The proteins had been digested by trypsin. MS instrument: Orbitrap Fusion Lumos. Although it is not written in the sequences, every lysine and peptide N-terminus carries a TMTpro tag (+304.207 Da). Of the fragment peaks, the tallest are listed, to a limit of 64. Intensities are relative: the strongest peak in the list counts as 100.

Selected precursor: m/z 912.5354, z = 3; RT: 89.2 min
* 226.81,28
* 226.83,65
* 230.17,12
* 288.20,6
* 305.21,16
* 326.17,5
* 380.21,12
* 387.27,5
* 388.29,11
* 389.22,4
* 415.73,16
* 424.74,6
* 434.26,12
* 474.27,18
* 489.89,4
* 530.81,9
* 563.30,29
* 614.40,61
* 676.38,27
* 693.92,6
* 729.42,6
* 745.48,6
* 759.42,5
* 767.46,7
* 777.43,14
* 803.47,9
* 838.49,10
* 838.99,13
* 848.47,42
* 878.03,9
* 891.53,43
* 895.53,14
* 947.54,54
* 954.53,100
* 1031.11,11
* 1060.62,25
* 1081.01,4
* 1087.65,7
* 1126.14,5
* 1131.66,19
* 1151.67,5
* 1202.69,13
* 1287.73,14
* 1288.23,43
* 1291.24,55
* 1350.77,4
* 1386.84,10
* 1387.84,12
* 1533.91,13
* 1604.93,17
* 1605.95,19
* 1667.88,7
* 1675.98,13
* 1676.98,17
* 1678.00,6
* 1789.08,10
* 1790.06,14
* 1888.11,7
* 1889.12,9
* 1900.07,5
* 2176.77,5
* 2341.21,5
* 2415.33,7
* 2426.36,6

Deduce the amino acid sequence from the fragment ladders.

Precursor neutral mass is 2734.584 Da (m/z 912.5354, charge state 3+).

The y series is read from the C-terminus and starts from water plus a proton (19.018):
y2 288.20: +269.18 = maybe L/I + R; order not shown
y3 387.27: +99.07 = V
y5 614.40: +227.13 = maybe A + R, or L/I + N, or Q + V; order not shown
y6 729.42: +115.02 = D
y8 954.53: +225.11 = maybe P + Q; order not shown
y9 1386.84: +432.31 = K(+304.21)
y10 1533.91: +147.07 = F
y12 1675.98: +142.07 = a mass that would fit A + A
y13 1789.08: +113.10 = L/I
Delta mass, final y ion to intact peptide (MH+): 946.51 = a stretch of undetermined residues

b ions: N-terminus first, starting mass one proton (1.007):
b1 434.26: +433.25 = E with the terminal +304.21
b2 563.30: +129.04 = E
b3 676.38: +113.08 = L/I
b4 777.43: +101.05 = T
b5 848.47: +71.04 = A
b6 947.54: +99.07 = V
b7 1060.62: +113.08 = L/I
b8 1131.66: +71.04 = A
b9 1202.69: +71.03 = A

These singly charged ions give only part of the sequence: EELTAVLAAFK{225.11}D{227.13}V{269.18}. Mass does not tell L from I, so L stands for either.

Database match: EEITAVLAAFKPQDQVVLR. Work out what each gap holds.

Gap 225.11 -> PQ (225.111)
Gap 227.13 -> QV (227.127)
Gap 269.18 -> LR (269.185)
Calculated mass 2734.588 Da; observed 2734.584 Da.

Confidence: firm
Fragment ions: 954.53 [y8] | 614.40 [y5] | 947.54 [b6] | 891.53 [b11(2+)] | 848.47 [b5] | 563.30 [b2] | 676.38 [b3] | 1060.62 [b7] | 1131.66 [b8] | 1676.98 [y12+i] | 1604.93 [y11] | 305.21 [tag ion] | 777.43 [b4] | 838.99 [y12(2+)+i] | 1202.69 [b9] | 1533.91 [y10] | 1675.98 [y12] | 1387.84 [y9+i] | 434.26 [b1] | 838.49 [y12(2+)] | 1386.84 [y9] | 1789.08 [y13] | 767.46 [y10(2+)] | 693.92 [y9(2+)] | 729.42 [y6] | 288.20 [y2] | 759.42 [b4-H2O] | 1151.67 [y18(2+)] | 387.27 [y3]